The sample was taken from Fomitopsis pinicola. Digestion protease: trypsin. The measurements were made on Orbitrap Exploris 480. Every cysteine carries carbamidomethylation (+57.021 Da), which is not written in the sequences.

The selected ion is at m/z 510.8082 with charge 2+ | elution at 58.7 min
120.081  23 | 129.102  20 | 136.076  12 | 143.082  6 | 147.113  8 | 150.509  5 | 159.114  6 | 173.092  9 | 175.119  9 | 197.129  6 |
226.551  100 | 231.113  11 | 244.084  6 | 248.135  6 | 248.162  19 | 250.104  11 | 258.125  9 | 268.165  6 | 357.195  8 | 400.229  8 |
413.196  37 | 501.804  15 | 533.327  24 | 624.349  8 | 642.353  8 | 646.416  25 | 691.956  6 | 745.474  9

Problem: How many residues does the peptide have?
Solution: 9 residues long.

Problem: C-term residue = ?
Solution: K (lysine).

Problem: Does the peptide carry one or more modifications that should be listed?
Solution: No, there is none to report.

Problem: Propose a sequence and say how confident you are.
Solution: QFVLTAITK (prob. 0.99)

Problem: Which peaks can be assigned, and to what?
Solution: 120.081 imm(F); 129.102 y1-H2O; 147.113 y1; 248.135 a2; 248.162 y2; 258.125 b2-H2O; 357.195 b3-H2O; 501.804 precursor-H2O++; 533.327 y5; 642.353 b6-H2O; 646.416 y6; 745.474 y7

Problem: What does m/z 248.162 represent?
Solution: The ion observed at m/z 248.162 is y2. It represents the last 2 residues (TK), charge 1+.

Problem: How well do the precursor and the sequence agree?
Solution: Compared with the calculated m/z (510.8080), the error amounts to +0.3 ppm.

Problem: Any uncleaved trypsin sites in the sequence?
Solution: The peptide contains none.